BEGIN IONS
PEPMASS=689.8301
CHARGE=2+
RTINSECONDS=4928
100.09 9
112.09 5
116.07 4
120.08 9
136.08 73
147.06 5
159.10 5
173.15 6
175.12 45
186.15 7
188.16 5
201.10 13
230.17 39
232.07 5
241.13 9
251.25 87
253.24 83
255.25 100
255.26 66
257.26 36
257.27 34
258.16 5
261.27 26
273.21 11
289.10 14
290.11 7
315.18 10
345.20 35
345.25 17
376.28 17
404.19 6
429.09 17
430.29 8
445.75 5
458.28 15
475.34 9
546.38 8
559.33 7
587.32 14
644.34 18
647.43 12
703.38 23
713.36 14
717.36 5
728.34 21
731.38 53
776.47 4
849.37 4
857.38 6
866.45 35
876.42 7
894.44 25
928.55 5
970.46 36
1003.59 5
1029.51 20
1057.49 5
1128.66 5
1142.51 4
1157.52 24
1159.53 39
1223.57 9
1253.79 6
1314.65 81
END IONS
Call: [+229.1629]-DLEGSYYM[+15.9949]R
Match confidence: near certain
Mods: a TMT 6/10/11-plex tag on the N-terminus and oxidation on M8; Molecular formula: C57[13C]4H92N13[15N]O20S; Calculated monoisotopic mass: 1377.6438 Da; Mass error: +1.4 ppm; Explained intensity: 36%; Bonds covered: 7 of 8; Measured neutral mass: 1377.646 Da
Peak assignments: imm R-NH3 at 112.09 | imm Y at 136.08 | y(1) at 175.12 | tag ion at 230.17 | y(2)-CH4SO at 258.16 | b(1) at 345.20 | a(2) at 430.29 | b(2) at 458.28 | a(3) at 559.33 | b(3) at 587.32 | b(4) at 644.34 | a(5) at 703.38 | b(5)-H2O at 713.36 | y(6)-CH4SO at 728.34 | b(5) at 731.38 | y(7)-CH4SO at 857.38 | a(6) at 866.45 | b(6)-H2O at 876.42 | b(6) at 894.44 | y(8)-CH4SO at 970.46

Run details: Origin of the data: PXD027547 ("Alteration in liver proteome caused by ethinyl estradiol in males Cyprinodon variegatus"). The sample was sourced from Cyprinodon variegatus. The sample: run type: fraction series; material: liver; sex: male; TMT mix: 5 ethinyl estradiol 100 ng/L pools and 5 solvent control (DMSO) pools; time: 7 days exposure. Proteins were proteolysed with trypsin. The measurements were made on LTQ Orbitrap Elite.